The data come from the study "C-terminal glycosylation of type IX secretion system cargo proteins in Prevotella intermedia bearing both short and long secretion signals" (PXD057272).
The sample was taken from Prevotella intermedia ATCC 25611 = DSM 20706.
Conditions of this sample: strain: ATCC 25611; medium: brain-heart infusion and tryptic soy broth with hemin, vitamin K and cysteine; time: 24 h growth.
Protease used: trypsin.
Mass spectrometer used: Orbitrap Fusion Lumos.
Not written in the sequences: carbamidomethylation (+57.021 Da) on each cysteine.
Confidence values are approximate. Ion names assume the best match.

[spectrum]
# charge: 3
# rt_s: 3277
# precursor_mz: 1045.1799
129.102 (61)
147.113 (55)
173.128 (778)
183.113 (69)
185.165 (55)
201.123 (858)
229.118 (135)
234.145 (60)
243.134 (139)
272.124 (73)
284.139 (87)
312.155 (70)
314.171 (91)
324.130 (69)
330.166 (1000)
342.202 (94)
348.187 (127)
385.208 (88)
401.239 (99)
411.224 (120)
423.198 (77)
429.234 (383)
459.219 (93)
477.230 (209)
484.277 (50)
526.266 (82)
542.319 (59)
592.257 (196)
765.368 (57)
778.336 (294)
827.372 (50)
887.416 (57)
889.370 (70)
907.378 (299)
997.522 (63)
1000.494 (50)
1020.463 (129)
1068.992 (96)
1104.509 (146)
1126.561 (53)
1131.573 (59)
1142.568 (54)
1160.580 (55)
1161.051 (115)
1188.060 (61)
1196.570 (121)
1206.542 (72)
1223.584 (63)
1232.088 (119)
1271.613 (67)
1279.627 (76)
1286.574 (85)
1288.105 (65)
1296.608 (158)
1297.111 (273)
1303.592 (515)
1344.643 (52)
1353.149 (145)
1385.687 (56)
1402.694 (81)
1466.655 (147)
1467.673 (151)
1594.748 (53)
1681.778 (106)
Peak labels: 330.166 (b3+), 201.123 (b2+), 173.128 (a2+), 1303.592 (y10+), 429.234 (b4+), 907.378 (y7+), 778.336 (y6+), 1297.111 (y22++ isotope), 477.230 (y4+), 592.257 (y5+), 1296.608 (y22++), 1466.655 (y11+), 1104.509 (y18++), 1353.149 (y23++), 243.134 (int. LE), 229.118 (int. EV), 1020.463 (y8+), 348.187 (y3+), 1196.570 (y20++), 411.224 (b4-H2O+), 1232.088 (y21++), 1161.051 (y19++), 1681.778 (y13+), 401.239 (a4+), 1068.992 (y17++), 342.202 (int. LEV), 459.219 (y4-H2O+), 314.171 (int. IEA), 385.208 (int. IEAA), 284.139 (int. PW), 1286.574 (y10-NH3+), 526.266 (int. PWIE), 1402.694 (y24++), 272.124 (int. EAA), 1206.542 (y9+), 889.370 (y7-H2O+), 312.155 (b3-H2O+), 183.113 (b2-H2O+), 1288.105 (y22-NH3++), 1223.584 (y21-NH3++), 129.102 (y1-H2O+), 1188.060 (y20-NH3++), 234.145 (y2+), 542.319 (b5+), 147.113 (y1+), 1594.748 (y12+), 1344.643 (y23-NH3++), 827.372 (int. PWIEWD)
Matches:
* SLEVIEAALAGFNHSKYPWIEWDENSK - almost certain
Precursor mass error: -0.4 ppm | Intensity explained: 89% | From protein: Small ribosomal subunit protein uS4 (rpsD, A0A0H5BM77) | Protein's organism: Prevotella intermedia | Order not shown by the fragments: S1-L2, G11-H14